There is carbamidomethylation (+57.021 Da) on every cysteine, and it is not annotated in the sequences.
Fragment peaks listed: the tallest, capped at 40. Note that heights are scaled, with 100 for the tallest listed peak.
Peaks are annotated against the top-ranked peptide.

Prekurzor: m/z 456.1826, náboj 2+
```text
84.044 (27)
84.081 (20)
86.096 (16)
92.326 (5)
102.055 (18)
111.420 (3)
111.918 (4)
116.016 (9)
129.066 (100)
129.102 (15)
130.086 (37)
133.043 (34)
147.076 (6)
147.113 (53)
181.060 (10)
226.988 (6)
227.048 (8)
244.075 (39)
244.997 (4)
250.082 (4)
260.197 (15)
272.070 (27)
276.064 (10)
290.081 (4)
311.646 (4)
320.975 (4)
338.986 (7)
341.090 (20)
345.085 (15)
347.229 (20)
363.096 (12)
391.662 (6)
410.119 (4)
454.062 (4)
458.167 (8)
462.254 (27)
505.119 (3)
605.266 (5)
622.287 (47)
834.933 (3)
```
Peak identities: y1 (147.113) | y2 (260.197) | y3 (347.229) | y4 (462.254) | y5 (622.287) | y5++ (311.646) | y6++ (391.662) | b2 (290.081) | y1-H2O (129.102) | y1-NH3 (130.086) | y5-NH3 (605.266) | b2-H2O (272.070) | a1 (102.055) | int CD (276.064) | int CDS-H2O (345.085) | int CDS (363.096) | E-H2O immonium (84.044) | K-NH3 immonium (84.081) | L/I immonium (86.096) | C(cam) immonium (133.043)
Interpretation: ECCDSIK 0.99
Calculated mass: 910.3525 Da
Precursor mass error: -2.0 ppm
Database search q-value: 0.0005
Order taken from the database: none

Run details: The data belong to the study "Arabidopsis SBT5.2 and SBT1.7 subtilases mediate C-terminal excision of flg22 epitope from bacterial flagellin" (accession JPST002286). Sample details: organism: Arabidopsis thaliana; strain: Columbia; material: native 2D gel piece of submerged culture medium; genotype: wild type; medium: B5 liquid medium with 1% sucrose; extract: in-gel Lys-C/trypsin digest; in-gel activity: highest active spot. Cleaved with trypsin. How were the spectra acquired? On Q Exactive, using HCD.